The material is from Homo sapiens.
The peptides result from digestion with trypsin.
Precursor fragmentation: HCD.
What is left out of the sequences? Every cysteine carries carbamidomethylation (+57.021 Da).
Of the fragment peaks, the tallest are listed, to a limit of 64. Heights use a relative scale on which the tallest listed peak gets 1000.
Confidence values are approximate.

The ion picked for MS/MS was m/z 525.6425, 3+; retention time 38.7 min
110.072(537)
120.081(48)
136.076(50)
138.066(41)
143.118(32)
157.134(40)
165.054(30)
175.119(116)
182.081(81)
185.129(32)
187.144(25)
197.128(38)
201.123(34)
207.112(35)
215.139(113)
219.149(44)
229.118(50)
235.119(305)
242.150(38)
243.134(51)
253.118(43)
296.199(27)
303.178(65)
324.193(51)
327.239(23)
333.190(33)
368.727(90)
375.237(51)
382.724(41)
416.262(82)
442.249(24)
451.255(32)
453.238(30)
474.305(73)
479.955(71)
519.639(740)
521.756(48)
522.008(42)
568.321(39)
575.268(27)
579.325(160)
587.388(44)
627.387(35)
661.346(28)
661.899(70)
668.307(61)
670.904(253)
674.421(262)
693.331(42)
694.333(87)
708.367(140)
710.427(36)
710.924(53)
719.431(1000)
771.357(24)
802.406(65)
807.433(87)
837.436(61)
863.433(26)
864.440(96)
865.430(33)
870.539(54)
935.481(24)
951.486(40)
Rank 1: HPSIRNPVSLVVTR
How sure: confident, 99%
Mods: none | Precursor mass error: +0.3 ppm | Matched intensity: 63% | Bond coverage: 9 of 13 | Source protein: A disintegrin and metalloproteinase with thrombospondin motifs 4 (ADAMTS4, O75173) | Organism: Homo sapiens | Precursor neutral mass: 1573.906 Da | Order not shown by the fragments: I4-N6, P7-V8, V12-T13
Peak labels: {"110.07": "immonium H", "175.12": "y1+", "197.13": "int. PV", "201.12": "int. SI", "235.12": "b2+", "375.24": "y3+", "442.25": "b8-H2O++", "451.26": "b8++", "474.31": "y4+", "479.96": "y13+++", "519.64": "precursor-H2O+++", "568.32": "int. PSIRN", "587.39": "y5+", "627.39": "y11++", "661.90": "y12-H2O++", "670.90": "y12++", "674.42": "y6+", "710.43": "y13-H2O++", "710.92": "y13-NH3++", "719.43": "y13++", "870.54": "y8+"}